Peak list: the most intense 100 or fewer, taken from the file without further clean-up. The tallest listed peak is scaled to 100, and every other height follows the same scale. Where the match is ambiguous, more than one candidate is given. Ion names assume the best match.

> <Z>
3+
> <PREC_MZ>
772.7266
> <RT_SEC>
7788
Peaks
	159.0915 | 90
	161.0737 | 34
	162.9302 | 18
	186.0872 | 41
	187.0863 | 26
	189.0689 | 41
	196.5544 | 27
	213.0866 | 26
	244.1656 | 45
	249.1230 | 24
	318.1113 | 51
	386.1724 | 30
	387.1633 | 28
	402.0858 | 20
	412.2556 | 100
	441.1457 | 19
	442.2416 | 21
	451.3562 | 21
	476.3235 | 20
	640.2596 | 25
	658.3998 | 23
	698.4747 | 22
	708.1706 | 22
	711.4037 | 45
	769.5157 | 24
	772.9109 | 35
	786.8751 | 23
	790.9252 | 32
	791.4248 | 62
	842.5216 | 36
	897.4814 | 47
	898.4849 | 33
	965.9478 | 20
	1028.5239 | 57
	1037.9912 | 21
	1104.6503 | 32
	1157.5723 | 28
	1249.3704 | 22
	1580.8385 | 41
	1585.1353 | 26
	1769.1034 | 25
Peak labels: 658.3998 is y5, 842.5216 is y7 +AL, 1104.6503 is y9 +YV, 1580.8385 is y13, 790.9252 is y13 2+, 189.0689 is b2 +GM, 318.1113 is b3 +E, 161.0737 is a2, 640.2596 is internal PDTYY
Top hit: GMEFLSAPDTYYVALRQNLK - 0.90
Theoretical neutral mass: 2315.1620 Da | Precursor mass error: -1.7 ppm | Backbone bonds with an ion: 6 of 19 | Protein: 4-hydroxyphenylpyruvate dioxygenase (hpda, A0A671TRB6) | Protein's organism: Sparus aurata | Order not shown by the fragments: G1-M2, F4-A7, P8-Y11, Y12-V13, A14-L15, R16-K20

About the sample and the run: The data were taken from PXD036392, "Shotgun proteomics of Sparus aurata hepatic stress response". Organism: Sparus aurata. Experimental condition: material: liver; trial: overcrowding; time: 54 days. Digestion protease: trypsin. Acquired on Q Exactive.